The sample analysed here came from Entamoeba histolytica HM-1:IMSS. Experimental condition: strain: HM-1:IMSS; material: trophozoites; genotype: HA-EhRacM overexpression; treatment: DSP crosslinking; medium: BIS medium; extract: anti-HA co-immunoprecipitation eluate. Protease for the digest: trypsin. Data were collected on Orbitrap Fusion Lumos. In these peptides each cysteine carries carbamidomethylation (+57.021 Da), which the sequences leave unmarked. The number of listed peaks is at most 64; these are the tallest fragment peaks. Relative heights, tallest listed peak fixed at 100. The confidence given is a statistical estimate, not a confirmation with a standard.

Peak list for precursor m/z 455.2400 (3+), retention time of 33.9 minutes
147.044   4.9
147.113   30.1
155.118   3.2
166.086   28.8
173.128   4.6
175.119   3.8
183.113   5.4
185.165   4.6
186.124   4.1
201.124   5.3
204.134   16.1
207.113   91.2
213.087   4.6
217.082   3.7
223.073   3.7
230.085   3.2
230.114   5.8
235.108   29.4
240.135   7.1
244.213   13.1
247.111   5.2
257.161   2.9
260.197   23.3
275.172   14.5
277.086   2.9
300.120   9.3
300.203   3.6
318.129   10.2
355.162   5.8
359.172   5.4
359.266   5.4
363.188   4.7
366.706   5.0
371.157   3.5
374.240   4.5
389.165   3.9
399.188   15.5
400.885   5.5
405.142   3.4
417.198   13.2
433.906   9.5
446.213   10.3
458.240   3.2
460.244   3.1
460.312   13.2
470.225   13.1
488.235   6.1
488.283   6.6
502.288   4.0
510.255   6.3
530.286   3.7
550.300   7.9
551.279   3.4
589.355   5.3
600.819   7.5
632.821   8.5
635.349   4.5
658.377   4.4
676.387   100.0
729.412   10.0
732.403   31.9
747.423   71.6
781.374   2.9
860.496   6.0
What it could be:
1. VM[+15.9949]EQKPFNVAGK (prob. 99%)
PTMs: oxidation on M2; Elemental formula: C60H98N16O18S; Theoretical neutral mass: 1362.6966 Da; Error: +1.2 ppm; Share of listed intensity explained: 22%; Cleavages seen: 10 of 11; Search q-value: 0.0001; Protein: Sulfate adenylyltransferase (AS, O76156); Organism: Entamoeba histolytica; Observed mass: 1362.698 Da
Fragment matches: y1 (147.113), b2-CH4SO (183.113), y2-H2O (186.124), y2 (204.134), b2 (247.111), y3-H2O (257.161), y3 (275.172), y7²⁺ (366.706), y4 (374.240), precursor-CH4SO³⁺ (433.906), y5 (488.283), y10-H2O²⁺ (550.300), y11-CH4SO²⁺ (600.819), y11²⁺ (632.821), y6 (635.349), y7 (732.403), y8 (860.496)
Likely also present: YASETVIK, 2+, precursor 455.75. Ions: b2 (235.108), y2 (260.197), y3 (359.266), y4 (460.312), y5 (589.355), y6 (676.387), y7 (747.423)